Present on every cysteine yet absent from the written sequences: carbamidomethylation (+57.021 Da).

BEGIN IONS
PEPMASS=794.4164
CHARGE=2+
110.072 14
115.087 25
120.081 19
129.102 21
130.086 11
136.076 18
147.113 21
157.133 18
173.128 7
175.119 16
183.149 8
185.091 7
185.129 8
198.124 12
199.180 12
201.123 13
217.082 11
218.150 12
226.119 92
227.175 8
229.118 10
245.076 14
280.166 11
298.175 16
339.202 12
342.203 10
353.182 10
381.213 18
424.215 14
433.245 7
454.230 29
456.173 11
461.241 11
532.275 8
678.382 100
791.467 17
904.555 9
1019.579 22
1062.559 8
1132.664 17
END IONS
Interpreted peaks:
- 147.113: y1
- 218.150: y2
- 381.213: y3
- 678.382: y6
- 791.467: y7
- 904.555: y8
- 1019.579: y9
- 1132.664: y10
- 456.173: b4
- 129.102: y1-18
- 130.086: y1-17
- 201.123: y2-17
- 280.166: IPS-18 internal
- 298.175: IPS internal
- 339.202: PQL internal
- 342.203: LDL internal
- 454.230: DPQL internal
- 461.241: PSLY internal
- 532.275: PSLYA internal
- 136.076: immonium Y
ID: DDPQLDLIPSLYAK (0.99)
Modifications: none
Chemical formula: C72H114N16O24
Calculated mass: 1586.8192 Da
Bonds covered: 8 of 13
Protein match: SFRICE_035238 (SFRICE_035238, A0A2H1VLQ1)
Organism: Spodoptera frugiperda
Neutral mass: 1586.818 Da
Order not shown by the fragments: D1-Q4, P9-L11

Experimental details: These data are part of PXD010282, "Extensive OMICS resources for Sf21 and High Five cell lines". The study covers Spodoptera frugiperda and Trichoplusia ni. Sample conditions: strain: Sf21; material: cells; extract: tryptic peptides, high pH reversed-phase prefractionated; method: MaxQuant Andromeda peak list, HCD FTMS. Digestion enzyme: trypsin. Fragment m/z values are singly charged equivalents where a charge could be assigned, and as recorded otherwise.